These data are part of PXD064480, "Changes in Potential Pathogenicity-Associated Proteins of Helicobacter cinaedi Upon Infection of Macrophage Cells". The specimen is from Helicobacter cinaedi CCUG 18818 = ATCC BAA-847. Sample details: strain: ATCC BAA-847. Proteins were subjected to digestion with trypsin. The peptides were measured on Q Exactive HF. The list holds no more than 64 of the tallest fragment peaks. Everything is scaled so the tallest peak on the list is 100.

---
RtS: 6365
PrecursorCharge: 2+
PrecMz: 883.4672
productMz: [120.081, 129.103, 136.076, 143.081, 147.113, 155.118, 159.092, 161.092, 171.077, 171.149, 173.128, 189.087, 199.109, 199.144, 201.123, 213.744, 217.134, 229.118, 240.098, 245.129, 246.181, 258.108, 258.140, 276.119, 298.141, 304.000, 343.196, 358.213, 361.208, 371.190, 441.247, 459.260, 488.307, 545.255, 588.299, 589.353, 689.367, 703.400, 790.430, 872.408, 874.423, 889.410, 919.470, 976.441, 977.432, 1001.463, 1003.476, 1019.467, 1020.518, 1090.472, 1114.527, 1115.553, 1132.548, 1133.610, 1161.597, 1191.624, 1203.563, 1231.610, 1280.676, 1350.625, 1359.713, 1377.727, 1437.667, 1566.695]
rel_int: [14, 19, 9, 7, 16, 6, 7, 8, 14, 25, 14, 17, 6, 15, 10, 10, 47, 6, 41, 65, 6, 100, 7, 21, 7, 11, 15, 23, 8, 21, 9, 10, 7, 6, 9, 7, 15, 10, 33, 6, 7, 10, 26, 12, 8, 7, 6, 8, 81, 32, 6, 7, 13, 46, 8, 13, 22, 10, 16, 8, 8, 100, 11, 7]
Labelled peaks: b3-H2O at 258.108 | y12 at 1377.727 | y9 at 1020.518 | int PF at 245.129 | int PF-CO at 217.134 | y10 at 1133.610 | y7 at 790.430 | y8 at 919.470 | int LPF at 358.213 | b3 at 276.119 | b4-H2O at 371.190 | y1-H2O at 129.103 | b2 at 189.087 | y11 at 1280.676 | y1 at 147.113 | y12++ at 689.367 | b2-H2O at 171.077 | F immonium at 120.081 | int SL-CO at 173.128 | int SL at 201.123 | int PFIT at 459.260 | y6 at 703.400 | int PFITE at 588.299 | y12-H2O at 1359.713 | a2 at 161.092 | y5 at 589.353 | y4 at 488.307 | y2 at 246.181
Putative peptide: TSSLPFITESNTELVK, almost certain
Backbone bonds with an ion: 13 of 15; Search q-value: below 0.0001; Protein: Succinyl-diaminopimelate desuccinylase (dapE, A0AAI8MMF6); Species: Helicobacter cinaedi; Observed mass: 1764.920 Da; Order not fixed by the main ion series: T1-S2, E13-L14